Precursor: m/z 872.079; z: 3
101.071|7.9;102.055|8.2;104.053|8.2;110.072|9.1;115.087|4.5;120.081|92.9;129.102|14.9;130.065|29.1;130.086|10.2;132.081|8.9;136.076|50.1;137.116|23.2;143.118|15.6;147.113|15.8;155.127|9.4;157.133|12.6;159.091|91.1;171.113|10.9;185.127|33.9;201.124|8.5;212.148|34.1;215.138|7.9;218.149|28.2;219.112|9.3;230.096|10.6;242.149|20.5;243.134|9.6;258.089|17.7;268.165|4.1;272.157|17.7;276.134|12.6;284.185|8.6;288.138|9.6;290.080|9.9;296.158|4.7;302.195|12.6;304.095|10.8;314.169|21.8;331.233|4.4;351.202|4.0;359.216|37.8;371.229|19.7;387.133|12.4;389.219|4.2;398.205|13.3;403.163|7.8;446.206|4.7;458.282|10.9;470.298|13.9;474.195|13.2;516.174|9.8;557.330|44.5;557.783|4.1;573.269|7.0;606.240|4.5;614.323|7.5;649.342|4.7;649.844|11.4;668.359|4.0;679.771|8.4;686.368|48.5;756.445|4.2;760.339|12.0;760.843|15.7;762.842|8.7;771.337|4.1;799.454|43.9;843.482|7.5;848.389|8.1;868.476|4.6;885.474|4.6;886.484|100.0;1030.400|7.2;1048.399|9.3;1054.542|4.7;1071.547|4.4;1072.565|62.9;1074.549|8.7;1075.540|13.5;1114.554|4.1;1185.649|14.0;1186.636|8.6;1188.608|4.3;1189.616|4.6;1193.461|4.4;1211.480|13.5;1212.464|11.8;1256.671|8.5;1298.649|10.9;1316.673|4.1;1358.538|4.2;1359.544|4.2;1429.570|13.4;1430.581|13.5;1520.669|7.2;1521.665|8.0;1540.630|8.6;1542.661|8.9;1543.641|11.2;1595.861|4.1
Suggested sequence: SGEYLHNC[Carbamidomethyl]SYFALWSLESVVSR[Label:13C(6)15N(4)] (high)
PTMs: carbamidomethylation on C8 and a heavy SILAC label on R22
Theoretical neutral mass: 2613.2197 Da
Explained intensity: 53%
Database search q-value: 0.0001
Protein match: Protein ELYS (AHCTF1, Q8WYP5)
Protein's organism: Homo sapiens
Precursor neutral mass: 2613.215 Da
Order taken from the database: S1-S9
What each peak is:
102.055: imm(E)
110.072: imm(H)
120.081: imm(F)
136.076: imm(Y)
159.091: imm(W)
185.127: y(1)
201.124: int(SL)
215.138: int(LE-CO)
219.112: int(FA)
243.134: int(LE)
272.157: y(2)
371.229: y(3)
470.298: y(4)
557.330: y(5)
606.240: b(10)²⁺
668.359: y(6)-H2O
679.771: b(11)²⁺
686.368: y(6)
762.842: b(13)-H2O²⁺
799.454: y(7)
868.476: y(8)-H2O
886.484: y(8)
1030.400: b(9)-H2O
1048.399: b(9)
1054.542: y(9)-H2O
1072.565: y(9)
1185.649: y(10)
1193.461: b(10)-H2O
1211.480: b(10)
1256.671: y(11)
1358.538: b(11)
1359.544: b(11) M+1
1429.570: b(12)
1430.581: b(12) M+1
1542.661: b(13)

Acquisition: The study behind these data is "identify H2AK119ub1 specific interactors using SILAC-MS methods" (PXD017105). The sample material stems from Homo sapiens. Sample conditions: strain: HEK293T; material: nuclear extract pull-down; extract: mononucleosome pull-down, in-gel digest; bait: H2AK119ub1 mononucleosome and unmodified H2A mononucleosome mixed. Protease: trypsin. Fragmentation by HCD; spectra measured on Q Exactive.